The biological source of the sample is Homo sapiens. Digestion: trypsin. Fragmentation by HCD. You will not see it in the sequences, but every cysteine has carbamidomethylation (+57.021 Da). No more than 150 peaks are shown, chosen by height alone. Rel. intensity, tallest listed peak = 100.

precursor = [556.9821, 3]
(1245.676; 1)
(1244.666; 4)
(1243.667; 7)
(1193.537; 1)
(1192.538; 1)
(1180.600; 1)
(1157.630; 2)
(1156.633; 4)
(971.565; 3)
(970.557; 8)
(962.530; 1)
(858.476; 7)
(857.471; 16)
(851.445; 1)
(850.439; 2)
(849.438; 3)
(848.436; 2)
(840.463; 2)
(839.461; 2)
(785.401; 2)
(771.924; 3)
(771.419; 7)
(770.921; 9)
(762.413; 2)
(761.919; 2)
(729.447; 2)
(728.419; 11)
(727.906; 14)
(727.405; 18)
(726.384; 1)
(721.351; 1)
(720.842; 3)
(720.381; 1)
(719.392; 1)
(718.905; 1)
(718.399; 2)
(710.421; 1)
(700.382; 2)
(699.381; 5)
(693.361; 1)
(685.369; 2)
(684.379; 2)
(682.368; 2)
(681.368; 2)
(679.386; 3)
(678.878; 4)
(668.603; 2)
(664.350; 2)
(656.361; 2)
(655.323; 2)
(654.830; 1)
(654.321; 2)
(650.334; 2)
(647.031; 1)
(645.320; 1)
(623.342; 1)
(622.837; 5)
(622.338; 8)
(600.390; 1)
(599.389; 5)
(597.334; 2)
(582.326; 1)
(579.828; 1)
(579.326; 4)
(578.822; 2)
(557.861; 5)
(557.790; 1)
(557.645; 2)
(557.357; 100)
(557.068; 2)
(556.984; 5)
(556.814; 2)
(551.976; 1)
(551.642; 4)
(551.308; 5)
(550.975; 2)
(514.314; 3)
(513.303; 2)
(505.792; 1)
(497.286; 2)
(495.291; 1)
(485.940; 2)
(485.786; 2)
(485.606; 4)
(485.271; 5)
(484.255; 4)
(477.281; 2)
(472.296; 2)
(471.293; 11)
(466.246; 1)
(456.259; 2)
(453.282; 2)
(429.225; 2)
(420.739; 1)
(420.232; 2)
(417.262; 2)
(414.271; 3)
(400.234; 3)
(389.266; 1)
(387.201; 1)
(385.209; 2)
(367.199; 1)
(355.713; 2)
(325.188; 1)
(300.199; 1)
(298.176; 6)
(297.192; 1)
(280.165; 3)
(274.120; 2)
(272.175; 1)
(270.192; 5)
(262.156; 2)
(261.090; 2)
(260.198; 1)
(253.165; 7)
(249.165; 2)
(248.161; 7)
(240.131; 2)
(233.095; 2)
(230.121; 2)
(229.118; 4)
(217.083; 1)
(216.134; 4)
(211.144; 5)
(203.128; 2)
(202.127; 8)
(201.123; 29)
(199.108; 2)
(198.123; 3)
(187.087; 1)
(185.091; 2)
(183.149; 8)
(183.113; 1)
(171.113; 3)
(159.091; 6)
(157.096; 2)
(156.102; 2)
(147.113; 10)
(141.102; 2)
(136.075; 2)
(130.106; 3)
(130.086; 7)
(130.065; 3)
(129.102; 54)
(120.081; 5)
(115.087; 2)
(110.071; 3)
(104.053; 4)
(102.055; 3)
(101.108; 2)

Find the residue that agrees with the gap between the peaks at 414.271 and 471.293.
Difference 57.022, in line with glycine (G) (residue mass 57.021).

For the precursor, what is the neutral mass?
Taking the proton mass 1.00728 off the m/z and then multiplying by 3 gives 1667.924 Da.

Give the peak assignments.
y1 147.113
y2 260.198
y4 414.271
y5 471.293
y6 599.389
y6(2+) 300.199
y8 857.471
y9 970.557
y9(2+) 485.786
y10 1156.633
y10(2+) 578.822
y11 1243.667
y11(2+) 622.338
y12(2+) 678.878
y13(2+) 727.405
y13(3+) 485.271
y14(2+) 770.921
b2 216.134
b3(2+) 157.096
b5 513.303
b6 699.381
b14(2+) 761.919
y1-H2O 129.102
y1-NH3 130.086
y7-H2O 710.421
y7-H2O(2+) 355.713
y8-H2O 839.461
y8-H2O(2+) 420.232
y13-H2O(2+) 718.399
y14-NH3(2+) 762.413
b2-H2O 198.123
b2-NH3 199.108
b5-H2O 495.291
b6-H2O 681.368
a1 101.108
precursor-H2O(3+) 550.975
precursor-NH3(3+) 551.308
precursor(3+) 556.984
int(GL) 171.113
int(LS-H2O) 183.113
int(PL-CO) 183.149
int(SP) 185.091
int(LS) 201.123
int(PL) 211.144
int(SW) 274.120
int(SPL-H2O) 280.165
int(SPL) 298.176
int(GPGL) 325.188
int(SPLS) 385.209
int(LSW) 387.201
int(PLSW) 484.255
int(PLSWIE) 726.384
Imm-E 102.055
Imm-W 159.091
y1-H2O M+1 130.106
int(LS) M+1 202.127
int(LS) M+2 203.128
y5 M+1 472.296
y13(3+) M+1 485.606
y13(3+) M+2 485.940
precursor-NH3(3+) M+1 551.642
precursor-NH3(3+) M+2 551.976
y6 M+1 600.390
y11(2+) M+1 622.837
y11(2+) M+2 623.342
y12(2+) M+1 679.386
b6-H2O M+1 682.368
b6 M+1 700.382
y13-H2O(2+) M+1 718.905
y13(2+) M+1 727.906
y14(2+) M+1 771.419
y14(2+) M+2 771.924
y8-H2O M+1 840.463
y8 M+1 858.476
y9 M+1 971.565
y10 M+1 1157.630
y11 M+1 1244.666
y11 M+2 1245.676

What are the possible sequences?
KSPLSWIEEKGPGLK [very strong]